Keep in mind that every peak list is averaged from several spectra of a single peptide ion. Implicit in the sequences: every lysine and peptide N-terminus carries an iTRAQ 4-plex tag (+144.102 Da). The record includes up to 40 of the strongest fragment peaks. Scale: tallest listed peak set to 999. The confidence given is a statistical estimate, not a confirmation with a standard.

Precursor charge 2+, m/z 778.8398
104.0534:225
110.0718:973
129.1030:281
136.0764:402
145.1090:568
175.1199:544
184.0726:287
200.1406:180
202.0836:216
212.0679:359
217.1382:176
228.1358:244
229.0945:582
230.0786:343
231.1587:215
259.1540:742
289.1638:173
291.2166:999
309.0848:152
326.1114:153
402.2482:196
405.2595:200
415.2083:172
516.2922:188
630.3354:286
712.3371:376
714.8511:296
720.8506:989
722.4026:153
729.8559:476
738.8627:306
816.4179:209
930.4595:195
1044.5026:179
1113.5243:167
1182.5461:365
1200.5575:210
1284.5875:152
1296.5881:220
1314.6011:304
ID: NSS[+79.9663]NNWNNNIR (0.90); else NS[+79.9663]SNNWNNNIR (0.05)
The peaks do not settle the modification site.
Calculated mass: 1555.6651 Da; Cleavages seen: 8 of 10; Order taken from the database: S2-S3, N9-I10
Fragment matches (best match):
ion	m/z
y1	175.1199
y3	402.2482
y4	516.2922
y5	630.3354
y6	816.4179
y7	930.4595
y8	1044.5026
b1	259.1540
y9-H3PO4	1113.5243
y10-H3PO4	1200.5575
b3-H3PO4	415.2083
b10-H3PO4	1284.5875
a1	231.1587
precursor-H3PO4++	729.8559
cleaved tag	145.1090

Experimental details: Species of origin: Plasmodium falciparum. MS/MS fragmentation: HCD.